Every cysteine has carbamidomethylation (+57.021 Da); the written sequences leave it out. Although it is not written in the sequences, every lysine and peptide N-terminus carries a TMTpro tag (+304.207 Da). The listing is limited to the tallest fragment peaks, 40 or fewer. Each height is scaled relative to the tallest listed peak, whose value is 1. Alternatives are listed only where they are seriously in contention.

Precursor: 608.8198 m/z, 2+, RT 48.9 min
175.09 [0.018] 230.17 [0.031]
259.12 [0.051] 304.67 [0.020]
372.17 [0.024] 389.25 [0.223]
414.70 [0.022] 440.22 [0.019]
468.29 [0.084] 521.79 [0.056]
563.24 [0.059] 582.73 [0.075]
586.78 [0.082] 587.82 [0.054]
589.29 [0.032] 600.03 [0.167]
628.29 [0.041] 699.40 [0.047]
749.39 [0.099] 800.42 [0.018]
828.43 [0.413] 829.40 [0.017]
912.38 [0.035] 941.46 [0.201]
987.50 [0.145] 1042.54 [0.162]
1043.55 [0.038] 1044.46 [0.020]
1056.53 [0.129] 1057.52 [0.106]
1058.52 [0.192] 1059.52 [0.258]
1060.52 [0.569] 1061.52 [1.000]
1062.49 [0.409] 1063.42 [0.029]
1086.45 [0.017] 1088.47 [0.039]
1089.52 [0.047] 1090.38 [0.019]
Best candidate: YCAEITR
Estimated probability: 99%
Mods: only the fixed ones | Molecular formula: C46[13C]7H86N12[15N]2O16S | Calculated monoisotopic mass: 1215.6242 Da | Matched intensity: 32% | Backbone bonds with an ion: 6 of 6 | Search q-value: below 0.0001 | From protein: Putative lyase (KY5_8116, A0A291QNL3) | Residues: 85-91 | Protein's organism: Streptomyces formicae
Ions assigned:
mz,ion
175.09,y1
259.12,y2-NH3
372.17,y3-NH3
389.25,y3
468.29,b1
589.29,y5
600.03,precursor-H2O++
628.29,b2
699.40,b3
749.39,y6
828.43,b4
829.40,b4 13C
941.46,b5
1042.54,b6
1043.55,b6 13C

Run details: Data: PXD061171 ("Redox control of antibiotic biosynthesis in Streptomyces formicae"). In terms of species, the sample is from Streptomyces formicae. Digested with trypsin. The mass spectrometer used was Orbitrap Eclipse, with CID as the fragmentation method. Fragment tolerance: 0.5 m/z.